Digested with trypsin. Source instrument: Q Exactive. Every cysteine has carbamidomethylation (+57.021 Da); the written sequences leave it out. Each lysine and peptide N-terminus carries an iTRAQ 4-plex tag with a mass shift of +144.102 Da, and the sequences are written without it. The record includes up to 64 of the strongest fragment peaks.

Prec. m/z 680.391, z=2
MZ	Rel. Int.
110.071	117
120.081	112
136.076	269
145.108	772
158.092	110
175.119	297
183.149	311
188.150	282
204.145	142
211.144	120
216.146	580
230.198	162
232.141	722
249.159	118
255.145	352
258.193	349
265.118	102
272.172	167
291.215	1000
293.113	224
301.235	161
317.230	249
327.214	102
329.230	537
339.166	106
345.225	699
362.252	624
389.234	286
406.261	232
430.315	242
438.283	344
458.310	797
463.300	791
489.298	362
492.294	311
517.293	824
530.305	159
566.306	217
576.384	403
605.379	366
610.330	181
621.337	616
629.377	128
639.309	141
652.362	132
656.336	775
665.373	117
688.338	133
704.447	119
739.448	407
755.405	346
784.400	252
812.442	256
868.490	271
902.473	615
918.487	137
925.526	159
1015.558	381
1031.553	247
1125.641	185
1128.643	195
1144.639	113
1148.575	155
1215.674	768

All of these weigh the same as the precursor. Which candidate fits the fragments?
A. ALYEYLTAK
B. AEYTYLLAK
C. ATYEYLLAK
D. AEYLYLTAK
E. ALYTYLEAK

Result: A, ALYEYLTAK. Matched ions (b and y): 13 for A, 4 for B, 4 for C, 9 for D and 8 for E.

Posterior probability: 99%
Fragment matches: imm. Y 136.08, cleaved tag 145.11, a(1) 188.15, b(1) 216.15, y(1) 291.22, a(2) 301.24, b(2) 329.23, y(2)-17 345.23, y(2) 362.25, y(3) 463.30, b(3) 492.29, y(4) 576.38, b(4) 621.34, y(5) 739.45, b(5) 784.40, y(6) 868.49, y(7) 1031.55, y(8) 1144.64